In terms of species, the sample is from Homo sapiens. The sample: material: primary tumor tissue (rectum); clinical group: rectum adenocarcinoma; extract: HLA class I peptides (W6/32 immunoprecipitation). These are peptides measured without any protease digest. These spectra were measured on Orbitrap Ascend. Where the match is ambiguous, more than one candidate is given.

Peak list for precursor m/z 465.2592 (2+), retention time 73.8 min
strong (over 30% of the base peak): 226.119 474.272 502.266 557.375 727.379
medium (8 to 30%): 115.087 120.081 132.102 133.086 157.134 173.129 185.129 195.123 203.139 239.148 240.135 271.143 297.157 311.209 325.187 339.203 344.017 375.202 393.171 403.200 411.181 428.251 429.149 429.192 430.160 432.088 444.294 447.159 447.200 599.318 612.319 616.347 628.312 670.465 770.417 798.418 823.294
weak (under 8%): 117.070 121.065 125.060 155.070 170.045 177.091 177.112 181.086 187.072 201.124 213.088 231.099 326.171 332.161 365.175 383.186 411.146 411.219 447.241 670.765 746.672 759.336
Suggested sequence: YPAAVPQAL
P(correct): 60%
Alternative assignments: PYQLPQAL (35%)
Assignments, taking the likeliest candidate: {"b(5)": 502.266, "a(5)": 474.272, "b(7)": 727.379, "y(1)": 132.102, "b(4)": 403.200, "y(2)": 203.139, "int PAAV": 339.203, "int PQA": 297.157, "int PAA": 240.135, "b(8)": 798.418, "int VPQ": 325.187, "a(4)": 375.202, "a(8)": 770.417, "y(4)": 428.251, "y(2)-H2O": 185.129, "b(6)": 599.318, "y(4)-NH3": 411.219, "b(3)": 332.161}